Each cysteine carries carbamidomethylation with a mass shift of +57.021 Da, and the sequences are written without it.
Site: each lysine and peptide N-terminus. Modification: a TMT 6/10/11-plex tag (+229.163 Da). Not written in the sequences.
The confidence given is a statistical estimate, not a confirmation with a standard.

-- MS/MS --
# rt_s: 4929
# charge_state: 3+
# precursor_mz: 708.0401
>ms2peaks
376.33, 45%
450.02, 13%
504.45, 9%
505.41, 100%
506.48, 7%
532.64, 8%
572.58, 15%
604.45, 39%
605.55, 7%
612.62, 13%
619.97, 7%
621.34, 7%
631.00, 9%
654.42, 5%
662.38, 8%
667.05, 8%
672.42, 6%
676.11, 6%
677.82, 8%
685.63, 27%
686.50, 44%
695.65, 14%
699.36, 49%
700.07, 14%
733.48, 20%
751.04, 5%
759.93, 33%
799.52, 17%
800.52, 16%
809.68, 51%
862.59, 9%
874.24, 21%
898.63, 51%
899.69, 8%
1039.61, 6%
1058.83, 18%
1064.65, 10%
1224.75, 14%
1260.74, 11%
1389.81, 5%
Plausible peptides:
#1 TIQLNVCN[+0.9840]SEEVEK [95%]
Modifications: deamidation on N8; Theoretical neutral mass: 2121.1029 Da; Mass error: -2.1 ppm; Matched intensity: 77%; Backbone bonds with an ion: 10 of 13; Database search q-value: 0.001; Neutral mass: 2121.098 Da; Order not fixed by the main ion series: T1-Q3, N8-S9
Ion assignments: y_1 (376.33); b_6^2 (450.02); y_2 (505.41); y_2 isotope (506.48); y_7^2 (532.64); b_3 (572.58); y_3 (604.45); y_3 isotope (605.55); b_9^2 (631.00); y_9^2 (662.38); b_4 (685.63); b_10-H2O^2 (686.50); b_10^2 (695.65); y_4 (733.48); b_11-H2O^2 (751.04); b_11^2 (759.93); b_5 (799.52); b_12^2 (809.68); y_5 (862.59); b_13^2 (874.24); b_6 (898.63); b_6 isotope (899.69); y_7 (1064.65); y_8 (1224.75); b_9 (1260.74); b_10 (1389.81)

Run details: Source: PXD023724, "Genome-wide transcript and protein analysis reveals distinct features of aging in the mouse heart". Species: Mus musculus. Conditions of this sample: strain: Diversity Outbred; material: heart; mixed in run: 10 mice of ages 6, 12 and 18 months, both sexes. Digestion: trypsin. These are CID spectra acquired on Orbitrap Fusion. Fragment tolerance: 0.5 m/z.